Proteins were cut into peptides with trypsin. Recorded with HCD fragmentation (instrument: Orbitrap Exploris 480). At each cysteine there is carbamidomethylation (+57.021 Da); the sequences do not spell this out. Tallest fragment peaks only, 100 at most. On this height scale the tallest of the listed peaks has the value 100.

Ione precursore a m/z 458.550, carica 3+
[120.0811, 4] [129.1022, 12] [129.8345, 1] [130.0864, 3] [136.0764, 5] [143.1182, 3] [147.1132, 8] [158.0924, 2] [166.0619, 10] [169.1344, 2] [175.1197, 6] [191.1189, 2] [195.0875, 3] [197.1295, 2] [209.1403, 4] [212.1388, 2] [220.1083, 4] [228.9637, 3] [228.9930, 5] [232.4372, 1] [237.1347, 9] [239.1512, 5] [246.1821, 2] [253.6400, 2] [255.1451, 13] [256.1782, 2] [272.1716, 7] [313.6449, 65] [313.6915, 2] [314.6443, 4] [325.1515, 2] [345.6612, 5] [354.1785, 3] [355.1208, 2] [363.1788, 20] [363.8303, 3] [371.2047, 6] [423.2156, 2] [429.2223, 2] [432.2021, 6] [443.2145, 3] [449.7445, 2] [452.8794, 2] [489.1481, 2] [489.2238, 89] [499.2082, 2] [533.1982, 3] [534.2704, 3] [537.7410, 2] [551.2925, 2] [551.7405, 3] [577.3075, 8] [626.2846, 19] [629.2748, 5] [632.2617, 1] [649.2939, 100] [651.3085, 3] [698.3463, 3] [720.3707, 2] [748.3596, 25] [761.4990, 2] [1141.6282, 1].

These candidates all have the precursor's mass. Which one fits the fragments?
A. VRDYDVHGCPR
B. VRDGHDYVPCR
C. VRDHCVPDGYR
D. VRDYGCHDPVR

Answer: A

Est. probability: 0.99
Labelled peaks: 649.2939 [b5], 489.2238 [y4], 313.6449 [y5++], 748.3596 [b6], 363.1788 [y6++], 626.2846 [y5], 255.1451 [y2-NH3], 237.1347 [int VH], 272.1716 [y2], 371.2047 [b3], 432.2021 [y3], 175.1197 [y1], 239.1512 [b2-NH3], 629.2748 [y10-NH3++], 136.0764 [imm(Y)], 209.1403 [int VH-CO], 120.0811 [b2-NH3++], 443.2145 [b7++], 354.1785 [b3-NH3], 551.7405 [b9++], 534.2704 [b4], 195.0875 [int HG], 158.0924 [y1-NH3], 720.3707 [a6], 452.8794 [prec-NH3+++], 256.1782 [b2], 355.1208 [int HGC], 325.1515 [b5++], 632.2617 [b5-NH3]